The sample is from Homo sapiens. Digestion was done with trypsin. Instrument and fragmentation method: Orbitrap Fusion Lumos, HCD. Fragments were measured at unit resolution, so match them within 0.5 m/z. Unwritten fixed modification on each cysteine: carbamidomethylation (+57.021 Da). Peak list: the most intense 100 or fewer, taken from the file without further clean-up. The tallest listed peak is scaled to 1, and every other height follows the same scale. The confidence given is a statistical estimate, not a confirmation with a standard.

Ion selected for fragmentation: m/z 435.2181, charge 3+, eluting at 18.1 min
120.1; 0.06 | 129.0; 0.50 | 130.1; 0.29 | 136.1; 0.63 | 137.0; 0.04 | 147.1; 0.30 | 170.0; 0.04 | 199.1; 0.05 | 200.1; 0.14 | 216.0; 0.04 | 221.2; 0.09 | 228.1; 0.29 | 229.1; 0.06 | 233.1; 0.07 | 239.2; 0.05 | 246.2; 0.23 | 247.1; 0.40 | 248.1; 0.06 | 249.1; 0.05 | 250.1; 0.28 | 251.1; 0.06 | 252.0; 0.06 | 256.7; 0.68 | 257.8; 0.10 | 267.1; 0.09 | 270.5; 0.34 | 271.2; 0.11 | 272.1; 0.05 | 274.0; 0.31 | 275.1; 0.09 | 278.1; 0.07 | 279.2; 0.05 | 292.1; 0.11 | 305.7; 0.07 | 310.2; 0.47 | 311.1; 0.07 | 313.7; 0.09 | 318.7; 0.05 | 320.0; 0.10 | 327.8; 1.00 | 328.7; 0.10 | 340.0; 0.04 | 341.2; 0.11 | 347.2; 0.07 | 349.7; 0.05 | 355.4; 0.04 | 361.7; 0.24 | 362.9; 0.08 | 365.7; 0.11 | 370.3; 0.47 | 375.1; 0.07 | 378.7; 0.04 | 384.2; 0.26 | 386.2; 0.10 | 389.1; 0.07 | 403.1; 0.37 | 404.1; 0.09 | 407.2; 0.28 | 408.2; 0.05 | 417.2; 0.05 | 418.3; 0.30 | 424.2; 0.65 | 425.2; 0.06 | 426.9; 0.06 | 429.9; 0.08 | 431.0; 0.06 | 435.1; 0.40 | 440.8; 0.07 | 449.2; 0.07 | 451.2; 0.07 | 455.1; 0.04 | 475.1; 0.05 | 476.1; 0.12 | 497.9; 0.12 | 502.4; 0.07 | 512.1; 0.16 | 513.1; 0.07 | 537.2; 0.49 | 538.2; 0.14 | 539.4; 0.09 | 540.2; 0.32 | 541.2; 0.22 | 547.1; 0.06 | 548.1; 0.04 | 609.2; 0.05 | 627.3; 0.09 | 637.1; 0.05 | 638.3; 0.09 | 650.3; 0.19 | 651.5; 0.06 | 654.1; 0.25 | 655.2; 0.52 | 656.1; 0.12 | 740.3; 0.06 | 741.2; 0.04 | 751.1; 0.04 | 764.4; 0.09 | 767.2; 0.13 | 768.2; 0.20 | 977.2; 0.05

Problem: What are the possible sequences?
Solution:
- QYE[-18.0106]HNIINYK: 0.85

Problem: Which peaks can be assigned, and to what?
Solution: 129.0 is y1-H2O, 136.1 is Y immonium, 147.1 is y1, 270.5 is b4++, 274.0 is b2-H2O, 292.1 is b2, 310.2 is y2, 327.8 is b5++, 384.2 is b6++, 403.1 is b3, 404.1 is b3 isotope, 407.2 is y3-NH3, 408.2 is y3-NH3 isotope, 424.2 is y3, 425.2 is y3 isotope, 440.8 is b7++, 451.2 is y7++, 497.9 is b8++ or y8-H2O++, 537.2 is y4, 538.2 is y4 isotope, 540.2 is b4, 650.3 is y5, 651.5 is y5 isotope, 654.1 is b5, 764.4 is y6, 767.2 is b6